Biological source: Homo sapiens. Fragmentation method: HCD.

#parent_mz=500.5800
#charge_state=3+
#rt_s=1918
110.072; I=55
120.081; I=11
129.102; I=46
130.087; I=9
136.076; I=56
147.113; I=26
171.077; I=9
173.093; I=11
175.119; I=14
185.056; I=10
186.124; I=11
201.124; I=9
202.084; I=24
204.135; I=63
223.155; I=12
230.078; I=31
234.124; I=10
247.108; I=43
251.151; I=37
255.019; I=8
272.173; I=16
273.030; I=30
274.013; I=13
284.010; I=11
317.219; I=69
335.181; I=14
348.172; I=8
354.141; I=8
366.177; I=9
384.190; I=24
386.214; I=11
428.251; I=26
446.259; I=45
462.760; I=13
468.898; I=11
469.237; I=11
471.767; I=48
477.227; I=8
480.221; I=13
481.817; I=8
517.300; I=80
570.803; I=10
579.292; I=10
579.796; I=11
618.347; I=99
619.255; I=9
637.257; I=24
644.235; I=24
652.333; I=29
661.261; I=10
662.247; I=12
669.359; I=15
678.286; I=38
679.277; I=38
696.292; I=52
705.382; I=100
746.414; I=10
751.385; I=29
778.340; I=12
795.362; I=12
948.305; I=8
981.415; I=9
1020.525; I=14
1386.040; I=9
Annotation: immonium H at 110.072, y(1)-H2O at 129.102, y(1)-NH3 at 130.087, y(1) at 147.113, internal TA at 173.093, y(2)-H2O at 186.124, a(2) at 202.084, y(2) at 204.135, internal IH-CO at 223.155, b(2) at 230.078, internal IH at 251.151, y(3) at 317.219, internal HSE at 354.141, internal DIH at 366.177, y(4)-H2O at 428.251, y(4) at 446.259, b(4) at 480.221, y(5) at 517.300, y(11)++ at 579.292, y(11)++ M+1 at 579.796, y(6) at 618.347, b(6)-H2O at 678.286, b(6)-NH3 at 679.277, b(6) at 696.292, y(7) at 705.382, b(7)-NH3 at 778.340, b(7) at 795.362, y(10) at 1020.525
What it could be:
#1 NDIHSEVSTAELGK	90%
Mods: none
Elemental formula: C62H102N18O25
Error: -5.4 ppm
Share of listed intensity explained: 62%
Protein match: FYVE, RhoGEF and PH domain-containing protein 4 (FGD4, Q96M96)
Location: 538-551
Measured neutral mass: 1498.718 Da
Residues whose order the peaks leave open: N1-D2, S5-E6